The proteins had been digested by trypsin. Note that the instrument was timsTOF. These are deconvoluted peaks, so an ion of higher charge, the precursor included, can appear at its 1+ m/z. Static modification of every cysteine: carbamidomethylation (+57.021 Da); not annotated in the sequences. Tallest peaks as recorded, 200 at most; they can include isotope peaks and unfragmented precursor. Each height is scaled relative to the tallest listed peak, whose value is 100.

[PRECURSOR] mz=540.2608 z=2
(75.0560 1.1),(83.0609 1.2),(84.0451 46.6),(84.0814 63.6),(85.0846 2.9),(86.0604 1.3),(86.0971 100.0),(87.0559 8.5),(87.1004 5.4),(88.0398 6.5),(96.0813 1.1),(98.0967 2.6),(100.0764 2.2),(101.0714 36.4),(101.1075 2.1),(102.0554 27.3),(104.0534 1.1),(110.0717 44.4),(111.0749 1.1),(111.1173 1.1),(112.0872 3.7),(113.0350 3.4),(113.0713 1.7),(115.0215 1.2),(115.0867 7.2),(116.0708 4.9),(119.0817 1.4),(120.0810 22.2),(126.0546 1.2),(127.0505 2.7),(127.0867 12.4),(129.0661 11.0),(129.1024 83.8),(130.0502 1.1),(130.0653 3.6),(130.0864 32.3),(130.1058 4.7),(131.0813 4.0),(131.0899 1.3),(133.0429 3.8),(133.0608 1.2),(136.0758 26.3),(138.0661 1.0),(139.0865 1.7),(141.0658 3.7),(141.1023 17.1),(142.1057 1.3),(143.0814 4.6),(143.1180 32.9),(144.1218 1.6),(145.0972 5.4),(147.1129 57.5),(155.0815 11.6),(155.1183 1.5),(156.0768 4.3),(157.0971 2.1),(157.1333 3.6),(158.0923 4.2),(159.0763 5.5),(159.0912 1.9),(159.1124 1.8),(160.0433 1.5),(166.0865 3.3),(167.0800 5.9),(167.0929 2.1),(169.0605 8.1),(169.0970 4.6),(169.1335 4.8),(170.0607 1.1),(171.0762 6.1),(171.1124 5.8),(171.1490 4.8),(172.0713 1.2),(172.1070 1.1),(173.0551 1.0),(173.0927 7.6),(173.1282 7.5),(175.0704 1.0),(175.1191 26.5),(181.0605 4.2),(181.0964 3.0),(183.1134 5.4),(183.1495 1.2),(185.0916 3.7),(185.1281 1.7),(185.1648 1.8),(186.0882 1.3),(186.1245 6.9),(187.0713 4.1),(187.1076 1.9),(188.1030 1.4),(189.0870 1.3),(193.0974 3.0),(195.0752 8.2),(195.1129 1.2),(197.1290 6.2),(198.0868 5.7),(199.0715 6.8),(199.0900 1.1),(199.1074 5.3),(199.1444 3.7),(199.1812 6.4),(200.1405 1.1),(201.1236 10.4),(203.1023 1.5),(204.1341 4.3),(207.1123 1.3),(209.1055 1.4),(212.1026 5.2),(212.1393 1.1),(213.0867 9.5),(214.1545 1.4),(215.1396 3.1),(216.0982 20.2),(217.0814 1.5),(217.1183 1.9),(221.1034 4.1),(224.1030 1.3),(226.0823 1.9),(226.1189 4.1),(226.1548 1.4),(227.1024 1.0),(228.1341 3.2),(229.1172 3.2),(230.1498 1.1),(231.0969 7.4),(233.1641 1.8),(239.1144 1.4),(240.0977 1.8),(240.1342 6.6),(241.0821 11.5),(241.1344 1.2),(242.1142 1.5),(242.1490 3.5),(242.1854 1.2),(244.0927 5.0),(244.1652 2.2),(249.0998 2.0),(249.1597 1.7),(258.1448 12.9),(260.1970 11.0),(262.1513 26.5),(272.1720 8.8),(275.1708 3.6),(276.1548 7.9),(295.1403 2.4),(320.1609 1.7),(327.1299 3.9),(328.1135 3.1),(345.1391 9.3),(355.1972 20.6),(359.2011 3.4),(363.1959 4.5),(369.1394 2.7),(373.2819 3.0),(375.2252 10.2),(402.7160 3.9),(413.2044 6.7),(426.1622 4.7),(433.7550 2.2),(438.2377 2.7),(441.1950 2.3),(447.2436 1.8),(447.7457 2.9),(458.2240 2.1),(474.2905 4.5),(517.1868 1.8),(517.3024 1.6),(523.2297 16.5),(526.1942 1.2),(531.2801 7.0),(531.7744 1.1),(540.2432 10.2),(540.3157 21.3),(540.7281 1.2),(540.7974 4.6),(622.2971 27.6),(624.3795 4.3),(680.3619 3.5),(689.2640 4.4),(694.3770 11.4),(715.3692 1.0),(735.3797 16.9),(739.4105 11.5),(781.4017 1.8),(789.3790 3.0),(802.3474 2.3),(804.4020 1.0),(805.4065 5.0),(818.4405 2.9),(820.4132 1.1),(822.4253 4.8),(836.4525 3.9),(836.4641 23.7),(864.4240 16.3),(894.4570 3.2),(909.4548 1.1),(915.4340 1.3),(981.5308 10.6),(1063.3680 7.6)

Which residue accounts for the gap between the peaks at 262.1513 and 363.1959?
It works out to 101.0446, which fits threonine (T) (residue mass 101.0477).

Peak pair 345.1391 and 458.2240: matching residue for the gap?
Delta = 113.0849; match: leucine or isoleucine (L/I) (residue mass 113.0841).

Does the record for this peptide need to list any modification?
None to report.

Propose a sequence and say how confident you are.
TNELVCTSR (high, 99%)

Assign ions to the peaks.
175.1191 = y1 +R | 262.1513 = y2 +S | 363.1959 = y3 +T | 523.2297 = y4 +C | 622.2971 = y5 +V | 735.3797 = y6 +L | 864.4240 = y7 +E | 216.0982 = b2 +TN | 345.1391 = b3 +E | 458.2240 = b4 +L | 158.0923 = y1-NH3 | 198.0868 = b2-H2O | 199.0715 = b2-NH3 | 327.1299 = b3-H2O | 328.1135 = b3-NH3 | 441.1950 = b4-NH3 | 188.1030 = a2 | 84.0451 = immonium E-H2O | 86.0971 = immonium L/I | 87.0559 = immonium N | 102.0554 = immonium E | 112.0872 = immonium R-NH3 | 133.0429 = immonium C(cam) | 87.1004 = immonium L/I isotope | 199.0900 = b2-H2O isotope

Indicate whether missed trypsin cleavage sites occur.
The peptide contains none.